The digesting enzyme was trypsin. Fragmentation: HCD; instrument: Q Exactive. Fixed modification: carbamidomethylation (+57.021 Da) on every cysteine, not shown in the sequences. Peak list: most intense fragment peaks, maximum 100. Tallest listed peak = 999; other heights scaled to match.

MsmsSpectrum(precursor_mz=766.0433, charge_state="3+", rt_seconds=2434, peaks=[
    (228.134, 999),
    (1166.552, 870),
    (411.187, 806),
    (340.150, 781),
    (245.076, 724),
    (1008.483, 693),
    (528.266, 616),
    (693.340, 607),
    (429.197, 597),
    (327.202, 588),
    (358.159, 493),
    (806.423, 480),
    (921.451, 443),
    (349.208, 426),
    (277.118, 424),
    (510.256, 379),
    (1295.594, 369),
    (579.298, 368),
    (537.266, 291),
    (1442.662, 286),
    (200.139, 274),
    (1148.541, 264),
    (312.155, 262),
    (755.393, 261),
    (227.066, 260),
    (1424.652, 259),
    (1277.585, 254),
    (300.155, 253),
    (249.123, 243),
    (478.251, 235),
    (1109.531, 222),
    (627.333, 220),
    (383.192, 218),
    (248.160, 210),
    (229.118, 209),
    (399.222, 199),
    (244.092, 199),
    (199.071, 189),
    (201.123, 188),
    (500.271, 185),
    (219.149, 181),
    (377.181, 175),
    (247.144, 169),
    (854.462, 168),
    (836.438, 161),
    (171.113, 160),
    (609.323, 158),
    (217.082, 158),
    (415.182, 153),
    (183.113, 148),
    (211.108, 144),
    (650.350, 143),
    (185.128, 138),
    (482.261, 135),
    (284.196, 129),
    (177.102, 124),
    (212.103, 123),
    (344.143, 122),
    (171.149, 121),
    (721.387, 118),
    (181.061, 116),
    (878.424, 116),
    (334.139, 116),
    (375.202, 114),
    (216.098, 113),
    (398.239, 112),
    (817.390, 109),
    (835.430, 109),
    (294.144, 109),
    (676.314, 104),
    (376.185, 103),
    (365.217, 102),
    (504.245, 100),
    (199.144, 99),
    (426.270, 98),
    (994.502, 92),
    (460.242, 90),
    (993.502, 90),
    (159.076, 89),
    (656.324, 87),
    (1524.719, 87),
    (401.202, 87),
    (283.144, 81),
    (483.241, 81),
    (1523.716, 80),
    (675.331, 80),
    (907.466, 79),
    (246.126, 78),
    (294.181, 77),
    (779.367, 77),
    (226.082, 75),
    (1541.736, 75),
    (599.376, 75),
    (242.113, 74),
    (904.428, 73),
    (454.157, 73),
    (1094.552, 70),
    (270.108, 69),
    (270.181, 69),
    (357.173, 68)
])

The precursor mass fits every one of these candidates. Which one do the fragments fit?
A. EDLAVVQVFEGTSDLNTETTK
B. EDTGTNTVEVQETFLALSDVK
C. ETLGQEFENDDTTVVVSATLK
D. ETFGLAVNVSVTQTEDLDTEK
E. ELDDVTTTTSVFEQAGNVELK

EDLAVVQVFEGTSDLNTETTK, listed as A.

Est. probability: 0.99
Marked peaks: 228.134 (int VQ), 1166.552 (y11+), 411.187 (b4-H2O+), 340.150 (b3-H2O+), 245.076 (b2+), 1008.483 (y9+), 528.266 (b5+), 693.340 (y6+), 429.197 (b4+), 327.202 (int VVQ), 358.159 (b3+), 806.423 (y7+), 921.451 (y8+), 349.208 (y3+), 277.118 (int FE), 510.256 (b5-H2O+), 1295.594 (y12+), 579.298 (y5+), 1442.662 (y13+), 200.139 (int VQ-CO), 1148.541 (y11-H2O+), 755.393 (b7+), 227.066 (b2-H2O+), 1424.652 (y13-H2O+), 1277.585 (y12-H2O+), 300.155 (int DLA), 249.123 (int FE-CO), 478.251 (y4+), 1109.531 (y10+), 627.333 (b6+), 248.160 (y2+), 229.118 (int DL), 399.222 (int DLAV), 201.123 (int DL-CO), 500.271 (a5+), 219.149 (int VF-CO), 247.144 (int VF), 854.462 (b8+), 171.113 (int AV), 609.323 (b6-H2O+), 217.082 (a2+), 185.128 (int LA), 284.196 (int LAV), 171.149 (int VV-CO), 334.139 (int FEG), 375.202 (int QVF), 216.098 (int NT), 398.239 (int AVVQ), 676.314 (y6-NH3+), 376.185 (int VFE), 504.245 (int QVFE), 199.144 (int VV), 426.270 (int VVQV), 460.242 (y4-H2O+), 159.076 (int GT), 1524.719 (y14-H2O+ 13C), 401.202 (a4+), 1523.716 (y14-H2O+), 675.331 (y6-H2O+), 1541.736 (y14+), 904.428 (y8-NH3+), 270.181 (int AVV)